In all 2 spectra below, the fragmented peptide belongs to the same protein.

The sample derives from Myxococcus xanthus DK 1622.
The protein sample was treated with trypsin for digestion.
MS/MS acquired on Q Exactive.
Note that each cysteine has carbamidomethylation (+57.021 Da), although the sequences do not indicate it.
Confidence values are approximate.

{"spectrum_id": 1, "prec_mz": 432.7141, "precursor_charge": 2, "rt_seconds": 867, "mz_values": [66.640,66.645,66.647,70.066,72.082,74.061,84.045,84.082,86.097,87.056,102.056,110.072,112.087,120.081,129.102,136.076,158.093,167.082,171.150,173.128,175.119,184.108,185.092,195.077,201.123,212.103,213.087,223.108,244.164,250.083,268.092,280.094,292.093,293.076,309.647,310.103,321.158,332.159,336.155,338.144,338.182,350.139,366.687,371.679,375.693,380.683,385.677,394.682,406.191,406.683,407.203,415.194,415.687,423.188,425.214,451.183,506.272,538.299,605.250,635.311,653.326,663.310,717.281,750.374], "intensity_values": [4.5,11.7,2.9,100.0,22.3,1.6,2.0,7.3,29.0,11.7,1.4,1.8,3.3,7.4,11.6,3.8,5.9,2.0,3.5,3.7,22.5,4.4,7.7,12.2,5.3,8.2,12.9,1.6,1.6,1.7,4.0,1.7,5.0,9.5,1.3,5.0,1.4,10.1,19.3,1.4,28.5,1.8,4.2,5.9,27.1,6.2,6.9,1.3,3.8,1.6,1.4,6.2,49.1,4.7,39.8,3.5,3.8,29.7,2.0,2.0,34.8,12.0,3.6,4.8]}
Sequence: NPDLSYR
Certainty: 0.99
Close rivals: n/a
Matched peaks:
70.07 → imm P
86.10 → imm L/I
87.06 → a1
112.09 → imm R-NH3
136.08 → imm Y
158.09 → y1-NH3
173.13 → int LS-CO
175.12 → y1
184.11 → a2
185.09 → int PD-CO
195.08 → b2-NH3
201.12 → int LS
212.10 → b2
213.09 → int PD
310.10 → b3-NH3
321.16 → y2-NH3
338.18 → y2
366.69 → y6-H2O(2+)
375.69 → y6(2+)
407.20 → y3-H2O
423.19 → b4-NH3
425.21 → y3
538.30 → y4
635.31 → y5-H2O
653.33 → y5
750.37 → y6

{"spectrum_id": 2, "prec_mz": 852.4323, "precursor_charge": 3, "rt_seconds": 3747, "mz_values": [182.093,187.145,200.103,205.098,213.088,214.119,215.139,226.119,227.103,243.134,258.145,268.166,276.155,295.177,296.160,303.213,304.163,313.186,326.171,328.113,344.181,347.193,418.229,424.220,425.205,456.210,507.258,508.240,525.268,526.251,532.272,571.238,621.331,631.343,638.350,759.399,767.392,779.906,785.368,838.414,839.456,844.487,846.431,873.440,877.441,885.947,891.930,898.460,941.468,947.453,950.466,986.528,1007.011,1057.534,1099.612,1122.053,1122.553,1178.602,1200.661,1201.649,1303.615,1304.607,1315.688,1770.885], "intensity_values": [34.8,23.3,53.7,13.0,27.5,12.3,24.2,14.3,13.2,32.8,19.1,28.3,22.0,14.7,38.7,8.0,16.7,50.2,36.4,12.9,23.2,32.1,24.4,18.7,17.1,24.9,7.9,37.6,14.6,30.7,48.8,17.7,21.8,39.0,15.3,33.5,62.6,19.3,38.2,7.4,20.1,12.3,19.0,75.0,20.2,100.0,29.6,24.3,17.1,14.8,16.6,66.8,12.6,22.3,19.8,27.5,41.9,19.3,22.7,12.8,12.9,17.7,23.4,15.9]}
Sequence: QAIETLEPDDKDTLLNQVNAAEK
Certainty: 0.99
Close rivals: n/a
Matched peaks:
182.09 → b2-H2O
187.15 → int TL-CO
200.10 → b2
213.09 → int PD
214.12 → int VN
215.14 → int TL
227.10 → int EP
243.13 → int IE
258.15 → y2-H2O
276.16 → y2
295.18 → b3-H2O
296.16 → b3-NH3
313.19 → b3
326.17 → int IET-H2O
328.11 → int PDD
344.18 → int IET
347.19 → y3
418.23 → y4
424.22 → b4-H2O
425.21 → b4-NH3
456.21 → int PDDK
525.27 → b5-H2O
526.25 → b5-NH3
532.27 → y5
571.24 → int PDDKD
631.34 → y6
638.35 → b6-H2O
759.40 → y7
767.39 → b7-H2O
779.91 → y14(2+)
846.43 → parent-H2O(3+)
873.44 → y8
877.44 → y16-NH3(2+)
885.95 → y16(2+)
941.47 → y17-H2O(2+)
950.47 → y17(2+)
986.53 → y9
1007.01 → y18(2+)
1057.53 → y19(2+)
1099.61 → y10
1122.05 → y20(2+)
1122.55 → y20(2+) isotope
1178.60 → y21(2+)
1200.66 → y11
1315.69 → y12
1770.89 → y16

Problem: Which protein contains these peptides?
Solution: Uncharacterized protein (MXAN_3776, Q1D5W5).

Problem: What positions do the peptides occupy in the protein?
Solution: NPDLSYR (105-111), QAIETLEPDDKDTLLNQVNAAEK (169-191).

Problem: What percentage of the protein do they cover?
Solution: 30/215 residues (14%).